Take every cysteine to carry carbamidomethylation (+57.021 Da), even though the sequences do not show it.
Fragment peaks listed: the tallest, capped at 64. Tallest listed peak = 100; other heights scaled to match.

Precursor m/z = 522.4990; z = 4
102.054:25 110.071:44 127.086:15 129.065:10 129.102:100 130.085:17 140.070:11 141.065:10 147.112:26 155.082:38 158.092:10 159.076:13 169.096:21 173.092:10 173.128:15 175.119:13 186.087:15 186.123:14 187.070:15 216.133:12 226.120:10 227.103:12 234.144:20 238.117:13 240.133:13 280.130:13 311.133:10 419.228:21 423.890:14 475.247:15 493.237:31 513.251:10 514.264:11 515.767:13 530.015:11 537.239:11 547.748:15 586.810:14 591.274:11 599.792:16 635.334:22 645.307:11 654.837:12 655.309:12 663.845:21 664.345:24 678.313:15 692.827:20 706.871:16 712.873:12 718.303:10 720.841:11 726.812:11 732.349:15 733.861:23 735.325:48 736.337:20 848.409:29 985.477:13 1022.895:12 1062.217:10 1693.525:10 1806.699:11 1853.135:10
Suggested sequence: NAKTSSNGENVHLGSGDGQSK, confident
Mods: none
Molecular formula: C82H135N29O35
Error: -0.3 ppm
Cleavages seen: 11 of 20
Labelled peaks: 129.102 [y1-H2O] | 735.325 [y8] | 110.071 [H immonium] | 493.237 [y10(2+)] | 848.409 [y9] | 147.112 [y1] | 102.054 [E immonium] | 419.228 [y4] | 692.827 [y14(2+)] | 234.144 [y2] | 130.085 [y1-NH3] | 599.792 [y12(2+)] | 186.087 [b2] | 678.313 [y7] | 985.477 [y10] | 216.133 [y2-H2O] | 655.309 [y13-H2O(2+)] | 591.274 [y6] | 158.092 [a2] | 718.303 [y8-NH3] | 173.092 [y3-NH3(2+)]

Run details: Conditions of this sample: run type: standard. The data were collected using HCD fragmentation. Origin: chemical peptide synthesis.